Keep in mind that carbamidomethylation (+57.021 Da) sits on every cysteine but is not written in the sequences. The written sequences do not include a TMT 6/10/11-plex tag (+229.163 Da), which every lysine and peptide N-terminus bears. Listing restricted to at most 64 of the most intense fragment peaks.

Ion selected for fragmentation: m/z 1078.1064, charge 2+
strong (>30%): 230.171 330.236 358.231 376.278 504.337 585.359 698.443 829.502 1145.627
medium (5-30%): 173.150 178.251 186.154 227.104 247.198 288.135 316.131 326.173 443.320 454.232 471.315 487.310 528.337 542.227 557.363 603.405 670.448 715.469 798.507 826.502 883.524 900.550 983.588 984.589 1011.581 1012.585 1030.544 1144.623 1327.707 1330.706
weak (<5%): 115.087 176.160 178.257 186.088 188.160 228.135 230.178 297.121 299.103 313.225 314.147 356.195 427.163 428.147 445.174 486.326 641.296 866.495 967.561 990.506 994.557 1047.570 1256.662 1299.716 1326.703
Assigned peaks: 376.278: y1+ +K, 504.337: y2+ +Q, 603.405: y3+ +V, 829.502: y5+ +PE, 1047.570: y6+ +W[+31.9898], 1144.623: y7+ +P, 358.231: b1+ +Q, 471.315: b2+ +L, 528.337: b3+ +G, 585.359: b4+ +G, 698.443: b5+ +I, 826.502: b6+ +Q, 883.524: b7+ +G, 1011.581: b8+ +Q, 1326.703: b10+ +PW[+31.9898], 486.326: y2-H2O+, 487.310: y2-NH3+, 1030.544: y6-NH3+, 866.495: b7-NH3+, 994.557: b8-NH3+, 330.236: a1+, 443.320: a2+, 557.363: a4+, 670.448: a5+, 798.507: a6+, 983.588: a8+, 186.088: int(QG), 227.104: int(PE), 228.135: int(VQ), 288.135: int(PW[+31.9898]-CO), 314.147: int(QGQ), 316.131: int(PW[+31.9898]), 326.173: int(PEV), 356.195: int(GGIQ), 427.163: int(W[+31.9898]PE-H2O), 445.174: int(W[+31.9898]PE), 454.232: int(PEVQ), 542.227: int(PW[+31.9898]PE), 641.296: int(PW[+31.9898]PEV), 230.171: cleaved tag, 1012.585: b8+ isotope, 1145.627: y7+ isotope, 1327.707: b10+ isotope
Top candidate: QLGGIQGQPW[+31.9898]PEVQK
P(correct): 0.90
Could also be: none close
Modifications: dioxidation on W10
Formula: C91[13C]8H157N23[15N]2O28
Theoretical neutral mass: 2154.1839 Da
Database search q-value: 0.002
From protein: Nicotinate-nucleotide--dimethylbenzimidazole phosphoribosyltransferase (cobT, B8G2F3)
Location: 63-77
Organism: Desulfitobacterium hafniense
Precursor neutral mass: 2154.198 Da
Residues the ladder does not order: P11-E12

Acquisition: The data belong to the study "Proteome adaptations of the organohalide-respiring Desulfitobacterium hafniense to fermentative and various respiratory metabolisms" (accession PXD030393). organism=Desulfitobacterium hafniense DCB-2. Recorded for this sample: strain: DCB-2; material: cells; extract: OFF-Gel peptide fraction; fraction: 07. Proteolytic enzyme: trypsin. Fragmentation was carried out by HCD, with Orbitrap Fusion Lumos as the instrument.